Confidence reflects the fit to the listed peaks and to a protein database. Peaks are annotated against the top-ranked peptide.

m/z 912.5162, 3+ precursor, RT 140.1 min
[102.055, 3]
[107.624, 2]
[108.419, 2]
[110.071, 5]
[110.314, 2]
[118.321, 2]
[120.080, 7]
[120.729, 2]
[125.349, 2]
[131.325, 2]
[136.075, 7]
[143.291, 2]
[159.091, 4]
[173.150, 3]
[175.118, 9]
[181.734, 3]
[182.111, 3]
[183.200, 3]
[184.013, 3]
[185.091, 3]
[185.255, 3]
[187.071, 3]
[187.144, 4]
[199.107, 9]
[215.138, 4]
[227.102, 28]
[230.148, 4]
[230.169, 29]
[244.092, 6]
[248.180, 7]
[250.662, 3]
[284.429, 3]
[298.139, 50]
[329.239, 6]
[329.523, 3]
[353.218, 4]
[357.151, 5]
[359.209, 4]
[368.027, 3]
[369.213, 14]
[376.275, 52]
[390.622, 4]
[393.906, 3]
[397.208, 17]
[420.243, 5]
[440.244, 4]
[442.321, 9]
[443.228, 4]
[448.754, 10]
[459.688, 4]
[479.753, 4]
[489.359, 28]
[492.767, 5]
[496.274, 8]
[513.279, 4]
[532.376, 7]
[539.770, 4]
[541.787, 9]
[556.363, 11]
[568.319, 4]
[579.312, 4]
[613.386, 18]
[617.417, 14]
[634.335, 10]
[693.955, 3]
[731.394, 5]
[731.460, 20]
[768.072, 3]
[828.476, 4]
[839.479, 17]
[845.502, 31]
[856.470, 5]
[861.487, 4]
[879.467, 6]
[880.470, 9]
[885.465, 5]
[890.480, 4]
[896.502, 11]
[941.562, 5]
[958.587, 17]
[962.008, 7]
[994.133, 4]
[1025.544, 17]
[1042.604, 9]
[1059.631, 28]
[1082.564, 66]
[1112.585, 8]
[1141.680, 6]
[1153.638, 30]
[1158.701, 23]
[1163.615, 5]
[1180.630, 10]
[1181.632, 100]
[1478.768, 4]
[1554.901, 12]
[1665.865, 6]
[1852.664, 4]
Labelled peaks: y1 = 376.275; y2 = 489.359; y3 = 617.417; y4 = 731.460; y5 = 845.502; y6 = 958.587; y7 = 1059.631; y8 = 1158.701; y12 = 1554.901; b1 = 329.239; b2 = 442.321; b3 = 556.363; b4 = 613.386; b6 = 839.479; b7 = 896.502; b8 = 1025.544; b9 = 1082.564; b10 = 1181.632; b13 = 1478.768; y5-NH3 = 828.476; y6-NH3 = 941.562; y7-NH3 = 1042.604; y8-NH3 = 1141.680; b10-H2O = 1163.615; a10 = 1153.638; int. EG = 187.071; int. TL-CO = 187.144; int. PE-CO = 199.107; int. TL = 215.138; int. PE = 227.102; int. GEG = 244.092; int. PEA = 298.139; int. NNQ = 357.151; int. VPEA = 397.208; int. PEAVV = 496.274; imm. E = 102.055; whole tag = 230.169
Assignment: (tmt)-VLNGPEGEGVPEAVVTLNNQIK(tmt), probability 99%
PTMs: a TMT 6/10/11-plex tag on the N-terminus and a TMT 6/10/11-plex tag on K22
Formula: C115[13C]8H205N29[15N]2O38
Calculated mass: 2734.5271 Da
Precursor error: -0.1 ppm
Cleavages seen: 18 of 21
Precursor neutral mass: 2734.527 Da
Order not fixed by the main ion series: P5-E6, P11-A13

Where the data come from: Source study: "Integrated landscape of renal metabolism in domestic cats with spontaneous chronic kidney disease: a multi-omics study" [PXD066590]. Species sampled: Felis catus. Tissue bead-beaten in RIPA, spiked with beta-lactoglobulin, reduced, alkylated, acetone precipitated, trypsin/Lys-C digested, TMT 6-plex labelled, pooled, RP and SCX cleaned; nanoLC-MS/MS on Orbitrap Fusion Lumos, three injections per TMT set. Sample conditions: material: kidney cortex. Protease for the digest: trypsin. MS/MS acquired on Orbitrap Fusion Lumos.